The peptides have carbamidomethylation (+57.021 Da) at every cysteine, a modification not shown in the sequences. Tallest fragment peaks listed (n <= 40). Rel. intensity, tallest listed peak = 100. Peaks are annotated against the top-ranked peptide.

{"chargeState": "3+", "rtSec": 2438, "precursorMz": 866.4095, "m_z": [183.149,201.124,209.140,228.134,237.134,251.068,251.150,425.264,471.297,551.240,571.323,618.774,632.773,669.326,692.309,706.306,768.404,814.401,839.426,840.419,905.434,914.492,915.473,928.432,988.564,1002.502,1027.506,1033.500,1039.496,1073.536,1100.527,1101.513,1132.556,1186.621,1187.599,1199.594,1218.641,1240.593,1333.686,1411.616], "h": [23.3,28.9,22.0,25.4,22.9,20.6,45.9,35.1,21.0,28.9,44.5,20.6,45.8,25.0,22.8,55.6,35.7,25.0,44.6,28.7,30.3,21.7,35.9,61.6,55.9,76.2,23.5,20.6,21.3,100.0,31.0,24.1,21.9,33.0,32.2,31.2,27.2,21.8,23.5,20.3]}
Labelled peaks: [(425.264, "y(3) +HIR"), (669.326, "y(5) +ED"), (768.404, "y(6) +V"), (915.473, "y(7) +F"), (1002.502, "y(8) +S"), (1073.536, "y(9) +A"), (1186.621, "y(10) +I"), (1333.686, "y(11) +F"), (251.150, "b(2) +LH"), (551.240, "b(9)++"), (632.773, "b(10)++ +Y"), (1411.616, "b(11) +F"), (706.306, "b(11)++"), (1100.527, "y(18)-H2O++")]
Best hit: LHEGYNHSYYFIASFVEDHIR 99%
Modifications: none | Formula: C121H165N31O34 | Mass error: -2.6 ppm | Explained intensity: 44% | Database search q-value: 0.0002

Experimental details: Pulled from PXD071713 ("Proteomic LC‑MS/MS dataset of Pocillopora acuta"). The sample originates from Pocillopora acuta. Recorded for this sample: material: whole larvae (pool of 10); time: planula larva. Protein digestion was performed with trypsin. The instrument in this experiment was Q Exactive HF; ions were fragmented by HCD.